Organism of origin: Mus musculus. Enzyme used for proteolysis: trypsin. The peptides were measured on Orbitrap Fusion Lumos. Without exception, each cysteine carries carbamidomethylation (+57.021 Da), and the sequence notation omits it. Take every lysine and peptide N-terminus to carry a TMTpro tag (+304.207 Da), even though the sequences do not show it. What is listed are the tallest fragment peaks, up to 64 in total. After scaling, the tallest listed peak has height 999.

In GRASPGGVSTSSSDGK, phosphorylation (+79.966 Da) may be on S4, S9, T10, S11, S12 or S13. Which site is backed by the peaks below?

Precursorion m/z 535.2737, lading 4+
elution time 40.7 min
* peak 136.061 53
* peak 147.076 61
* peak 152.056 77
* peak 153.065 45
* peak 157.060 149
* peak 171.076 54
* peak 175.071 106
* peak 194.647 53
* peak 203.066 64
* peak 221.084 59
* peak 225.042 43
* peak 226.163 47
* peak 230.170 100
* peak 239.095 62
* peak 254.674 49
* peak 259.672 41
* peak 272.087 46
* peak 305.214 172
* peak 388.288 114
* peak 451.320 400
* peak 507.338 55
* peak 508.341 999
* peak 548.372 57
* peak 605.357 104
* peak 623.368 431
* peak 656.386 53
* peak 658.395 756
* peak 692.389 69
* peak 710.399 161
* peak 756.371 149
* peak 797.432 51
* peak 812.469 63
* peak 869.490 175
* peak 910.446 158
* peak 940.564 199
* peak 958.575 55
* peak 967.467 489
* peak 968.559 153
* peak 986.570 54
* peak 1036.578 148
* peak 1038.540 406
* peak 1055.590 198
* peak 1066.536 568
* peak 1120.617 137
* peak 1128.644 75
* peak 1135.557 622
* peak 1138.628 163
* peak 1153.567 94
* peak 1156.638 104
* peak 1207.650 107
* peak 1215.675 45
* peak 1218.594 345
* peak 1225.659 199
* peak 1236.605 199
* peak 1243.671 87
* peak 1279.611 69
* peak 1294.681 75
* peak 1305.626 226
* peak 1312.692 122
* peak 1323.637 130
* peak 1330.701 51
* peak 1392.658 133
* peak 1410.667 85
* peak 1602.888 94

The modification must be on S4, not on S9, to fit b6 at 910.446, b7 at 967.467 and b8 at 1066.536. The ions b6 at 910.446, b7 at 967.467 and b8 at 1066.536 fit S4 and not T10. Compatible with b6 at 910.446, b7 at 967.467 and b8 at 1066.536: S4. Not compatible: S11. Modified at S4: GRAS(ph)PGGVSTSSSDGK.

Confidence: 0.99
Marked peaks:
451.320 y1
226.163 y1^2
508.341 y2
254.674 y2^2
623.368 y3
710.399 y4
797.432 y5
259.672 b2^2
756.371 b4
910.446 b6
967.467 b7
1066.536 b8
1153.567 b9
605.357 y3-H2O
692.389 y4-H2O
658.395 b4-H3PO4
812.469 b6-H3PO4
869.490 b7-H3PO4
968.559 b8-H3PO4
1055.590 b9-H3PO4
1135.557 b9-H2O
1156.638 b10-H3PO4
1236.605 b10-H2O
1243.671 b11-H3PO4
1323.637 b11-H2O
1330.701 b12-H3PO4
1410.667 b12-H2O
1038.540 a8
147.076 int SS-CO
157.060 int SS-H2O
175.071 int SS
203.066 int SD
305.214 whole tag